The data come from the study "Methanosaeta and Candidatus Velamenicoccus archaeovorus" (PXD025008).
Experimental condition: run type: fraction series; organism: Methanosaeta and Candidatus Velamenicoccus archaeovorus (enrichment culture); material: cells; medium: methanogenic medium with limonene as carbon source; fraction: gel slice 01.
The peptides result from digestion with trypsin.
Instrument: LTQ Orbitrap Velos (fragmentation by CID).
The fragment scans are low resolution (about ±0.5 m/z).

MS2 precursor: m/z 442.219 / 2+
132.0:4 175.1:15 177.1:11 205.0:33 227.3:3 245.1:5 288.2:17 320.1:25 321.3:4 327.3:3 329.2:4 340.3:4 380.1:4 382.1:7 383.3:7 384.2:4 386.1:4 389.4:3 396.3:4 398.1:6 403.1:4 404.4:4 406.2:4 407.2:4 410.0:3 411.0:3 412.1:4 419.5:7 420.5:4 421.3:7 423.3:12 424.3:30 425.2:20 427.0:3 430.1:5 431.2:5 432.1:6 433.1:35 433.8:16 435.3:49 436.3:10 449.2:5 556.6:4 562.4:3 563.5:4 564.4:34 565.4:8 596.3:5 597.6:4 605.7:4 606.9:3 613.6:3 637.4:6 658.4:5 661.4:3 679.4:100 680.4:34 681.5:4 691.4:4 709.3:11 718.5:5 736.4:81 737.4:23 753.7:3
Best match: FGDEFIR
ID confidence: very high
Lower-ranked matches: none found
Mods: none; Chemical formula: C41H58N10O12; Intensity explained: 66%; Neutral mass: 882.423 Da; Order not fixed by the main ion series: none
Ions assigned: y1+ (175.1); y2+ (288.2); y3+ (435.3); y4+ (564.4); y5+ (679.4); y6+ (736.4); b2+ (205.0); b3+ (320.1); b4+ (449.2); b5+ (596.3); b6+ (709.3); y5-H2O+ (661.4); b4-H2O+ (431.2); a2+ (177.1); p-H2O++ (433.1); y3+ iso1 (436.3); y4+ iso1 (565.4); y5+ iso1 (680.4); y6+ iso1 (737.4)